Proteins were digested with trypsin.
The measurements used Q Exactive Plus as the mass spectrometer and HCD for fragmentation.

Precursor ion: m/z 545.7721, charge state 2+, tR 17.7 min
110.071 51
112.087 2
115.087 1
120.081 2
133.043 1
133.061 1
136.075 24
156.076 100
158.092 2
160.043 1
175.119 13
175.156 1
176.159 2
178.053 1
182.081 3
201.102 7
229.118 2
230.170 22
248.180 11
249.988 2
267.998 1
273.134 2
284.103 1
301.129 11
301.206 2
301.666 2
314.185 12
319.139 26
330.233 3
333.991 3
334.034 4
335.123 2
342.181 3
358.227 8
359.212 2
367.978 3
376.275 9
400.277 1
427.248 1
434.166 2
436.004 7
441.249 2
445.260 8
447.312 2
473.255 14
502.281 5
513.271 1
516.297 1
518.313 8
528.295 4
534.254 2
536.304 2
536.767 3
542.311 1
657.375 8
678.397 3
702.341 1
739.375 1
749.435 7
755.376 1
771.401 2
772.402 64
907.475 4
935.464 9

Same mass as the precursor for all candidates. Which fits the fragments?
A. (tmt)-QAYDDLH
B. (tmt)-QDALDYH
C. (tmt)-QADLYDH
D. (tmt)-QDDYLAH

Best fit: B
Count of matched b and y ions: 3 for A, 8 for B, 5 for C and 4 for D.

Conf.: 90%
Explained peaks: 156.076 [y1+], 319.139 [y2+], 434.166 [y3+], 358.227 [b1+], 473.255 [b2+], 657.375 [b4+], 772.402 [b5+], 935.464 [b6+], 301.129 [y2-H2O+], 755.376 [b5-NH3+], 330.233 [a1+], 445.260 [a2+], 516.297 [a3+], 907.475 [a6+], 536.767 [precursor-H2O++], 229.118 [internal LD], 110.071 [H immonium], 136.075 [Y immonium], 230.170 [tag ion]